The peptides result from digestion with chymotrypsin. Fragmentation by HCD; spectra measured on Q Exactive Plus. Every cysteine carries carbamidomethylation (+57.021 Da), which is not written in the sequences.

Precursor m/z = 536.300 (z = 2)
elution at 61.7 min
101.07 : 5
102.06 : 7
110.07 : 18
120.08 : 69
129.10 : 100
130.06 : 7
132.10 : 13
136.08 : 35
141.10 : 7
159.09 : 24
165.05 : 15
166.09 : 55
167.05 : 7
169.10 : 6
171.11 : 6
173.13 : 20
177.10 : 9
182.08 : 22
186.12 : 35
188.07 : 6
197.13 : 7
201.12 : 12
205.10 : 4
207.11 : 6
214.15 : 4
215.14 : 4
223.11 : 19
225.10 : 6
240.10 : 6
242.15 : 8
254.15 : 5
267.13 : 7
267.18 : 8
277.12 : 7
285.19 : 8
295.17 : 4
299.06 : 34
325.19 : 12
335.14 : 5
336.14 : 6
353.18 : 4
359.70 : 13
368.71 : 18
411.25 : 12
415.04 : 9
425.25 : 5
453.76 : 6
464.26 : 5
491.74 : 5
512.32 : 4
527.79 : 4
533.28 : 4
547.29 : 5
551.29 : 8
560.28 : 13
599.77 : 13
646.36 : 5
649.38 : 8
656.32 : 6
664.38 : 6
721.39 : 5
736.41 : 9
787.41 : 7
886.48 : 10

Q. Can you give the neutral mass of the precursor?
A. Neutral mass: 1070.585 Da; formula: (m/z − 1.00728) × 2.

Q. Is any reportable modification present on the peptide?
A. Negative.

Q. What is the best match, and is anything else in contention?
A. GKVNIHSIGF, 99%

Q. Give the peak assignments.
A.
* 166.09 = y1
* 223.11 = y2
* 560.28 = y5
* 787.41 = y7
* 886.48 = y8
* 186.12 = b2
* 285.19 = b3
* 512.32 = b5
* 649.38 = b6
* 325.19 = b6^2
* 736.41 = b7
* 368.71 = b7^2
* 425.25 = b8^2
* 453.76 = b9^2
* 205.10 = y2-18
* 169.10 = b2-17
* 267.18 = b3-18
* 359.70 = b7-18^2
* 527.79 = prec-17^2
* 464.26 = int(VNIH)
* 110.07 = imm(H)
* 120.08 = imm(F)

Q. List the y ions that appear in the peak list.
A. y1, y2, y5, y7 and y8.

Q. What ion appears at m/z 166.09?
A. That's y1 at m/z 166.09, in other words the last residue (F), charge 1+.

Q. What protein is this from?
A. Galectin-8 (LGALS8, O00214), residues 142 to 151.

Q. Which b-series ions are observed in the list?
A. b2, b3, b5, b6, b7, b8 and b9.